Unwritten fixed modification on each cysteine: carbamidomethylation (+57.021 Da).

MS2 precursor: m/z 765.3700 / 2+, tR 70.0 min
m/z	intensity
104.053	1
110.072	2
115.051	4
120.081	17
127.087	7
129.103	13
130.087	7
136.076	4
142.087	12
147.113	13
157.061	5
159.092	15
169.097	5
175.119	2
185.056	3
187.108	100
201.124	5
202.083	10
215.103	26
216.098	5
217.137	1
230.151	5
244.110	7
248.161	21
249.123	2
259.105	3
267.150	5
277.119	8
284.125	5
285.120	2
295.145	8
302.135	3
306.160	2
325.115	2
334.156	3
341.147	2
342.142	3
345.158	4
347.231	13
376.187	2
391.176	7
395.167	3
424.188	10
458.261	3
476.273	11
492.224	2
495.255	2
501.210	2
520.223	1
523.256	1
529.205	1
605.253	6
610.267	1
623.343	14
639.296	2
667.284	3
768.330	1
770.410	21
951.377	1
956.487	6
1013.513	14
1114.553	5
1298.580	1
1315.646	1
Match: DVSNTGWFFEVTK
P(correct): 99%
Elemental formula: C71H100N16O22; Theoretical neutral mass: 1528.7198 Da; Precursor error: +3.7 ppm; Cleavages seen: 11 of 12; Neutral mass: 1528.725 Da
Peak assignments:
  187.108 a2
  215.103 b2
  770.410 y6
  248.161 y2
  120.081 F immonium
  159.092 W immonium
  623.343 y5
  1013.513 y8
  129.103 y1-H2O
  347.231 y3
  147.113 y1
  476.273 y4
  202.083 internal SN
  424.188 internal FFE
  295.145 internal FF
  277.119 internal FE
  244.110 internal GW
  130.087 y1-NH3
  391.176 internal GWF
  956.487 y7
  284.125 b3-H2O
  230.151 y2-H2O
  267.150 internal FF-CO
  216.098 internal NT
  201.124 internal VT
  1114.553 y9
  345.158 internal TGW
  302.135 b3
  458.261 y4-H2O
  334.156 internal WF
  306.160 internal WF-CO
  249.123 internal FE-CO
  376.187 internal FEV
  492.224 internal TGWF
  1315.646 y11
  523.256 internal FFEV
  610.267 internal WFFE

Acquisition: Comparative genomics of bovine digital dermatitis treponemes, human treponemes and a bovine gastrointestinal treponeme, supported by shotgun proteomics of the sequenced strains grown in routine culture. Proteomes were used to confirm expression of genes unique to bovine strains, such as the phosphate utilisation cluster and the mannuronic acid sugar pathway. Sample details: material: cell pellet. Proteins were cut into peptides with trypsin. Measured on Q Exactive.